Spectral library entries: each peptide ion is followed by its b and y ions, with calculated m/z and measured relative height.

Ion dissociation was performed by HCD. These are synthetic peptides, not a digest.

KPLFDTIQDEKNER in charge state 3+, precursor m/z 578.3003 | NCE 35
175.119|614 y1
226.155|253 b2
273.653|132 y4(2+)
304.162|181 y2
338.175|205 y5(2+)
339.239|169 b3
351.695|48 b6(2+)
395.688|96 y6(2+)
418.204|626 y3
459.717|205 y7(2+)
486.307|96 b4
516.259|144 y8(2+)
546.299|650 y4
566.783|313 y9(2+)
601.334|193 b5
624.297|313 y10(2+)
675.342|626 y5
697.831|698 y11(2+)
702.382|566 b6
754.373|373 y12(2+)
790.369|999 y6
802.899|542 y13(2+)
815.466|193 b7
918.428|903 y7
943.525|12 b8
1031.512|253 y8
1058.552|60 b9
1132.559|193 y9
1187.594|24 b10
1247.586|169 y10
1394.655|36 y11

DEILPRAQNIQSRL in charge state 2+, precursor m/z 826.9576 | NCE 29
245.077|270 b2
358.161|270 b3
375.235|32 y3
471.245|32 b4
503.294|16 y4
591.839|63 y10(2+)
648.381|111 y11(2+)
704.923|507 y12(2+)
724.399|32 b6
761.410|159 b13(2+)
769.444|999 y13(2+)
929.516|79 y8
1037.537|48 b9
1150.621|48 b10
1278.680|79 b11

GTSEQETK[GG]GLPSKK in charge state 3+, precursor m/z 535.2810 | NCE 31
147.113|80 y1
159.076|180 b2
230.150|50 y4(2+)
275.208|30 y2
362.240|40 y3
436.272|60 y7(2+)
459.293|569 y4
486.795|110 y8(2+)
551.317|70 y9(2+)
572.377|40 y5
615.346|210 y10(2+)
629.398|240 y6
679.867|250 y11(2+)
723.383|999 y12(2+)
733.300|20 b7
773.907|20 y13(2+)
871.536|40 y7
972.584|50 y8
1032.459|20 b9
1101.626|50 y9

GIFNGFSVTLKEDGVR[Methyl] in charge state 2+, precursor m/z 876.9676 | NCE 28
189.135|330 y1
345.224|759 y3
460.251|140 y4
489.246|90 b5
559.314|120 y10(2+)
589.294|350 y5
632.848|100 y11(2+)
661.359|250 y12(2+)
717.389|440 y6
718.381|509 y13(2+)
791.915|779 y14(2+)
830.473|360 y7
931.521|999 y8
1030.589|450 y9
1117.621|919 y10
1264.690|280 y11
1321.711|420 y12
1408.711|260 b13
1435.754|150 y13

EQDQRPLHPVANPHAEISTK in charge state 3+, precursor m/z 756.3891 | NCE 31
147.113|214 y1
248.160|107 y2
335.193|285 y3
393.211|107 y7(2+)
441.738|143 y8(2+)
448.277|143 y4
502.749|500 b8(2+)
577.319|143 y5
600.810|143 b10(2+)
632.338|999 y12(2+)
636.328|107 b11(2+)
657.295|107 b5
693.350|285 b12(2+)
785.415|107 y7
867.432|285 b7
882.468|500 y8
910.445|107 b16(2+)
996.511|143 y9
1004.491|999 b8
1067.548|321 y10
1263.669|214 y12